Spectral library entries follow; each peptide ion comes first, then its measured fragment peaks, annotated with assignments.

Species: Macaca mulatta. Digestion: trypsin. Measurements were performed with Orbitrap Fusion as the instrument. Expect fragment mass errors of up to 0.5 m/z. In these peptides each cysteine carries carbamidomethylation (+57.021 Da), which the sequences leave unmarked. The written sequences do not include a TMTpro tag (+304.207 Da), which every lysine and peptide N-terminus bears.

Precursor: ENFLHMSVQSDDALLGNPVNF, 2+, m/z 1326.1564
476.3 118 y4
512.3 102
673.2 317
674.1 92
695.5 95 b3
854.4 96
880.5 135
890.0 202 b13^2
946.5 230 b14^2
947.0 97
1003.0 110
1076.5 103 b6
1088.7 999 b17^2
1150.7 123
1163.7 111 b7
1172.8 156
1175.6 257
1176.0 102
1176.4 157
1186.7 224 b19^2
1187.1 112
1194.6 166
1195.1 343
1195.6 90
1211.2 153
1214.1 134
1218.1 106
1243.7 340 b20^2
1244.2 233
1244.7 721 b8-18
1245.2 304
1246.2 95
1261.6 132 y12
1272.2 101
1272.7 479
1273.1 612
1273.7 163
1285.4 89
1295.2 139
1303.6 113
1309.2 106
1371.1 88
1390.8 157 b9
1435.4 113
1456.8 231
1457.2 268
1457.7 94
1461.6 100
1488.9 107 y14
1592.8 208 b11
1643.7 193
1644.0 97
1644.7 123
1659.3 103
1659.7 155
1707.8 230 b12
1708.7 117 b12+i
1762.8 125
1763.3 155
1763.9 93
1778.9 142 b13
1816.3 95
1891.9 382 b14
1893.0 142 b14+i
Confidence: 0.99

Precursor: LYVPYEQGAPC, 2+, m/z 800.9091
276.0 186 y2
451.3 75
550.3 35
581.4 22 b2
614.4 31
627.9 23
638.8 25
654.3 26
661.2 30 y6
663.3 23
663.8 25
679.4 23
680.4 212 b3
681.4 62 b3+i
688.3 43
725.5 24
726.3 23
742.4 19
745.9 20
747.0 31
748.3 23
765.4 30
772.5 21
773.3 33
775.8 31
778.5 40
780.7 35
782.4 22
784.7 38
785.2 37
790.3 21
792.4 43
806.3 25 y7-18
834.4 21
836.7 31
837.1 20
840.8 20
842.6 20
869.4 19
870.2 22
875.8 47
892.5 21
894.9 23
921.3 194 y8
922.4 40
924.8 24
925.4 31
925.8 24
931.1 21
932.2 25
940.4 35 b5
941.2 20
960.9 20
967.0 21
973.9 29
975.0 23
976.4 43
1069.5 33 b6
1197.6 31 b7
1254.6 30 b8
1324.7 53
1325.7 999 b9
1326.7 306 b9+i
1327.5 29
Confidence: 0.99

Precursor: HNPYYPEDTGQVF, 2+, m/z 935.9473
386.2 28
442.2 44 b1
551.3 52 y5
556.3 172 b2
610.3 27
628.3 104
660.8 55
702.3 25
709.4 54
711.5 31
727.4 115
728.5 31
748.4 67
749.0 36
790.0 72
791.6 25
795.0 40
803.4 75
804.0 597 b11^2
804.5 310
805.9 32
808.6 28
816.5 133 b4
817.4 32 b4+i
835.6 38
839.4 111
840.0 26
844.5 29
845.0 50
853.0 60
853.5 845 b12^2
854.0 341
854.5 27
855.3 35
855.8 26
863.5 43
875.5 27 y8-17
892.5 728 y8
893.0 43
893.4 145
893.8 29
896.0 29
917.5 57
927.0 34 precursor-18^2
927.6 25
951.5 39 a5
978.5 72
979.2 56
979.6 999 b5
980.6 226 b5+i
1002.6 24
1017.1 34
1055.5 57 y9
1055.8 28
1056.5 37
1205.7 112 b7
1315.7 72 y11
1316.6 28 y11+i
1320.7 179 b8
1321.7 35 b8+i
1421.8 51 b9
1429.7 53 y12
1478.8 34 b10
1711.9 25
Confidence: 0.99

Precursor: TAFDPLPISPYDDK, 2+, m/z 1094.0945
451.4 116 y1
566.3 99 y2
624.4 76 b3
641.4 35
739.5 999 b4
740.4 341 b4+i
891.2 50
892.1 70
921.5 38 a6
941.5 206 y5
942.6 120 y5+i
943.1 38
943.7 50
949.6 348 b6
950.6 155 b6+i
1002.2 32
1028.6 336 y6
1029.6 113 y6+i
1043.4 41
1051.6 38
1053.6 32
1072.6 68
1078.5 44
1082.0 44
1083.2 60
1083.6 32
1128.1 33
1132.0 41
1135.4 33
1144.9 39
1146.8 57
1150.1 34
1150.5 38
1157.6 34
1159.7 128 b8
1160.7 92 b8+i
1161.6 46
1184.6 32
1204.8 32
1226.8 40
1238.7 423 y8
1239.7 350 y8+i
1240.7 45
1246.8 87 b9
1247.8 40 b9+i
1336.2 36
1336.7 82
1337.3 87
1376.9 36
1390.7 163
1391.1 51
1391.4 129
1391.9 112
1448.9 655 y10
1449.9 686 y10+i
1450.9 177
1563.8 96 y11
1564.9 71 y11+i
1621.9 77 b12
1622.9 51 b12+i
1712.0 36
1737.0 76 b13
1738.0 65 b13+i
1783.0 45
Confidence: 0.99